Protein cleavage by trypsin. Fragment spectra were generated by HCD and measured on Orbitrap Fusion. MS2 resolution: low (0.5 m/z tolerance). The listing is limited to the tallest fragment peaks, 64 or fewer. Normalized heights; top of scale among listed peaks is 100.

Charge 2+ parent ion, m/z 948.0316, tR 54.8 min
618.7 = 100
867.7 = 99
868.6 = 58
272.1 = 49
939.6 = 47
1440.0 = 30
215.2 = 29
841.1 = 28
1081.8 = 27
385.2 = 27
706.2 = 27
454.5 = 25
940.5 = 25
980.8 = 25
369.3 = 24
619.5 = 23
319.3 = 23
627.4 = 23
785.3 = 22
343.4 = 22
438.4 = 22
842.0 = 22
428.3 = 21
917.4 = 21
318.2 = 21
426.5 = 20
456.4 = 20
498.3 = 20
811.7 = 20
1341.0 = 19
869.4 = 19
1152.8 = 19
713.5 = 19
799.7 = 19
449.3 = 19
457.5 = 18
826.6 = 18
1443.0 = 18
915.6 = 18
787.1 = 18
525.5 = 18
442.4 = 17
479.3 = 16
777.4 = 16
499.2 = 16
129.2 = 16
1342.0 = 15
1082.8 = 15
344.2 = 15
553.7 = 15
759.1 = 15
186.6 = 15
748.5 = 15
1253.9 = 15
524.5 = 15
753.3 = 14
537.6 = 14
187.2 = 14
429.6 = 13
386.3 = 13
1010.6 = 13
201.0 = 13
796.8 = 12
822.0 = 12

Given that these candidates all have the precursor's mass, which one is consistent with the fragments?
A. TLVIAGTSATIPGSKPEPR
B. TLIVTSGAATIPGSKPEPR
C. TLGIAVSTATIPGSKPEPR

Chosen: C (TLGIAVSTATIPGSKPEPR).

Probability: 99%
Fragment ions: {"187.2": "a2", "215.2": "b2", "272.1": "y2 or b3", "385.2": "b4", "428.3": "a5", "438.4": "b5-H2O", "456.4": "b5", "498.3": "y4", "537.6": "b6-H2O", "618.7": "y12-H2O(2+)", "627.4": "y12(2+)", "713.5": "y6", "841.1": "y17(2+)", "867.7": "y8", "868.6": "y8 isotope", "915.6": "b10", "980.8": "y9", "1010.6": "b11-H2O", "1081.8": "y10", "1082.8": "y10 isotope", "1152.8": "y11", "1253.9": "y12", "1341.0": "y13", "1342.0": "y13 isotope", "1440.0": "y14"}